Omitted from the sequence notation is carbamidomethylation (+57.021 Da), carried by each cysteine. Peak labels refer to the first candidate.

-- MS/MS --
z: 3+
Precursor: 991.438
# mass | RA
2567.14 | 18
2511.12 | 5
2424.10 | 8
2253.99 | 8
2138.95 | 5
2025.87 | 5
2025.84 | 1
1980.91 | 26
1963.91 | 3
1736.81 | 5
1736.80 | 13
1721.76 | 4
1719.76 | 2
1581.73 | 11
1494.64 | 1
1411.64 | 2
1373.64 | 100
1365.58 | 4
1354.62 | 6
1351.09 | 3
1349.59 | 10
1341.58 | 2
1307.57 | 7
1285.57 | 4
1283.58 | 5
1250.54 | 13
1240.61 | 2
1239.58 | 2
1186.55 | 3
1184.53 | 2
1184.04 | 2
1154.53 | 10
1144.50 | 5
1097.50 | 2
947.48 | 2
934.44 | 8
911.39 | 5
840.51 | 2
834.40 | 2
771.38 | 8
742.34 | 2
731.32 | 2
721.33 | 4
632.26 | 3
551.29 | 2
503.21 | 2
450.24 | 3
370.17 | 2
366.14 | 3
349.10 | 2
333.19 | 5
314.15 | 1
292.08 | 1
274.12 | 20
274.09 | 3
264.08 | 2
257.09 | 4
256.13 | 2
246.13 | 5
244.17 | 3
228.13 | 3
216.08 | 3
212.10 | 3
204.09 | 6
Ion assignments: [(450.24, "y(4)"), (551.29, "y(5) +T"), (771.38, "y(7) +GY"), (934.44, "y(8) +Y"), (1097.50, "y(9) +Y"), (1154.53, "y(10) +G"), (1283.58, "y(11) +E"), (1411.64, "y(12) +K"), (1736.80, "y(15) +PNN"), (2025.87, "y(17) +CE"), (2138.95, "y(18) +L"), (2253.99, "y(19) +N[Deamidated]"), (1184.04, "y(20)^2 +L"), (2424.10, "y(21) +G"), (2511.12, "y(22) +S"), (274.12, "b(2) +LC"), (1719.76, "y(15)-NH3"), (1341.58, "y(24)-NH3^2"), (246.13, "a(2)"), (349.10, "internal CMG")]
Top candidate: LCMGSGLN[Deamidated]LCEPNNKEGYYGYTGAFR (0.98)
Molecular formula: C128H190N34O42S3; Explained intensity: 28%; Bond coverage: 16 of 25; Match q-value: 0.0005; Source protein: Serotransferrin (TF, P02787); Protein positions: 516-541; Organism: Homo sapiens; Precursor neutral mass: 2971.292 Da; Order not shown by the fragments: L1-C2, M3-G4, C10-E11, P12-N14, G20-Y21, G23-R26

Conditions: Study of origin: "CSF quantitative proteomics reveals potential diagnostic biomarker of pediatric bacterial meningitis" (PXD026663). The sample originates from Homo sapiens. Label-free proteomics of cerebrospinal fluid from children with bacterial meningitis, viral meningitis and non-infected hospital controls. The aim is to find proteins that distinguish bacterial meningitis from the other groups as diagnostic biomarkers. Sample details: material: cerebrospinal fluid. Enzymatic digestion was performed using trypsin. The instrument used was Q Exactive. Fragment peaks have been charge-reduced to 1+ wherever their charge could be determined.